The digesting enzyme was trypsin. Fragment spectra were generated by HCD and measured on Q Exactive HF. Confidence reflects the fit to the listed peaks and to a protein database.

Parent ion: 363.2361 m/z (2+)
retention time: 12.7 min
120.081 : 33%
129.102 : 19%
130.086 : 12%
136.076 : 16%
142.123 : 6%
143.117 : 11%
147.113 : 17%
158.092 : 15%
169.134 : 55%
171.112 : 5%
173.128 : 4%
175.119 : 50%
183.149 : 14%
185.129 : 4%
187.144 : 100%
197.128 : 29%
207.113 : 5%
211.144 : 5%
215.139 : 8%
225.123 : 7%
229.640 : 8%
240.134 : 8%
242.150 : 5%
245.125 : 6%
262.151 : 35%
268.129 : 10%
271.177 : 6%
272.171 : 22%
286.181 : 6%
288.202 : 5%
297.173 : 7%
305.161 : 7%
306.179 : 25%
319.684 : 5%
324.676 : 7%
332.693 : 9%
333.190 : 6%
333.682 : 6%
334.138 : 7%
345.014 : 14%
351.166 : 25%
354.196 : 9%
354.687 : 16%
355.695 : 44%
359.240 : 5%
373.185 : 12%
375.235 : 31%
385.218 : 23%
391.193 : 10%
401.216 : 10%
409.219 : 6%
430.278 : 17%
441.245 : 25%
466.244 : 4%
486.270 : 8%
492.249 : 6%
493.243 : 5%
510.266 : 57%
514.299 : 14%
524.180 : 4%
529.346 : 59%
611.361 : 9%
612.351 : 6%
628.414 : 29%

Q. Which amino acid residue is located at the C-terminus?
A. Residue: arginine (R).

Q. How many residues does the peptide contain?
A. 7 residues in total.

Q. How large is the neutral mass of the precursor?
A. Mass (neutral) 724.458 Da, computed as (m/z − 1.00728) × 2.

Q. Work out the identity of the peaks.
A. y1-NH3 = 158.092, a2 = 169.134, y1 = 175.119, b2 = 197.128, internal VAA = 242.150, y2-NH3 = 271.177, y2 = 288.202, y3 = 359.240, y4 = 430.278, y5 = 529.346, y6 = 628.414

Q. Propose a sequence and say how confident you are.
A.
- PVVAAIR, very strong